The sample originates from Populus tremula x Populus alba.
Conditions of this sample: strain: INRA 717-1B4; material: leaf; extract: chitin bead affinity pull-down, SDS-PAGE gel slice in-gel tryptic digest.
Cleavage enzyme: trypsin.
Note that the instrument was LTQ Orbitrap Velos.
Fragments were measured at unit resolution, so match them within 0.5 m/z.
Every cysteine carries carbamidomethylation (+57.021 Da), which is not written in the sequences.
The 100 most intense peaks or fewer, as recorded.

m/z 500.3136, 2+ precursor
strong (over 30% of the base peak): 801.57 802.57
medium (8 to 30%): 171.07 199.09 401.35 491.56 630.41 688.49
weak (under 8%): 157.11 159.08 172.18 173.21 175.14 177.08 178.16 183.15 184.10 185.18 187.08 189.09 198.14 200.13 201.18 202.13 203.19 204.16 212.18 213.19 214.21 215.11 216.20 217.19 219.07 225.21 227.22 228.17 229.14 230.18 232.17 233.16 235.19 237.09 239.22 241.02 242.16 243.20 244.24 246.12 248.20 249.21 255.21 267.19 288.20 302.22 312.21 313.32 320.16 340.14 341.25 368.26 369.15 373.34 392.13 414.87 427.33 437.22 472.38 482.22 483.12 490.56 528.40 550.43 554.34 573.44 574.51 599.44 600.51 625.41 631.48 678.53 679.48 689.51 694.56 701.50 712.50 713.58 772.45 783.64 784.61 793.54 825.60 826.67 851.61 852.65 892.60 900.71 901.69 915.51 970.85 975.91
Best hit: VVLDTALIR (very high)
Formula: C45H82N12O13 | Theoretical neutral mass: 998.6124 Da | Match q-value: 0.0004 | Stretches of unproven order: none
Fragment ions: 801.57 [y7]; 802.57 [y7 13C]; 199.09 [b2]; 688.49 [y6]; 171.07 [a2]; 491.56 [prec-18^2+]; 401.35 [y3]; 573.44 [y5]; 689.51 [y6 13C]; 472.38 [y4]; 825.60 [b8]; 288.20 [y2]; 312.21 [b3]; 599.44 [b6]; 427.33 [b4]; 783.64 [y7-18]; 712.50 [b7]; 528.40 [b5]; 175.14 [y1]; 574.51 [y5 13C]; 784.61 [y7-18 13C]; 713.58 [b7 13C]; 826.67 [b8 13C]; 600.51 [b6 13C]